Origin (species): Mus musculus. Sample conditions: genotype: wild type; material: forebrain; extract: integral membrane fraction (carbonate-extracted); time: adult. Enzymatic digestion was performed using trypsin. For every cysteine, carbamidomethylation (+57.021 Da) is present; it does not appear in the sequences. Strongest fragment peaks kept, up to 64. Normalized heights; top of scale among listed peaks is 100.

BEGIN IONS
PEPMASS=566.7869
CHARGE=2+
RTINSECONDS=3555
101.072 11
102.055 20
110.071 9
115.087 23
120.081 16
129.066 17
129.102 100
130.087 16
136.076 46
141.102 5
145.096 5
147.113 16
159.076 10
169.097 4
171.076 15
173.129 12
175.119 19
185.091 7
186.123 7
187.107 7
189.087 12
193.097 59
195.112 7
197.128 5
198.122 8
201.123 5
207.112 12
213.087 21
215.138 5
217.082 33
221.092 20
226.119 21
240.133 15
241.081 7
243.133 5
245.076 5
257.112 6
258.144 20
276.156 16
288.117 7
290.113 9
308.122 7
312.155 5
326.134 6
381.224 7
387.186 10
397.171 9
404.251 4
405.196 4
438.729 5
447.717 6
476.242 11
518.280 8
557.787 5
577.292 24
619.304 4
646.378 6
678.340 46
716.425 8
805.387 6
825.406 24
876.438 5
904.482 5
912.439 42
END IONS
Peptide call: (fo)-LDCAQLKEK
Estimated confidence: uncertain
Runners-up: none close
Precursor neutral mass: 1131.559 Da
Fragment assignments:
m/z 101.072: imm Q
m/z 102.055: imm E
m/z 129.102: y1-H2O
m/z 130.087: y1-NH3
m/z 147.113: y1
m/z 257.112: b2
m/z 258.144: y2-H2O
m/z 276.156: y2
m/z 404.251: y3
m/z 438.729: y7++
m/z 557.787: prec-H2O++
m/z 716.425: y6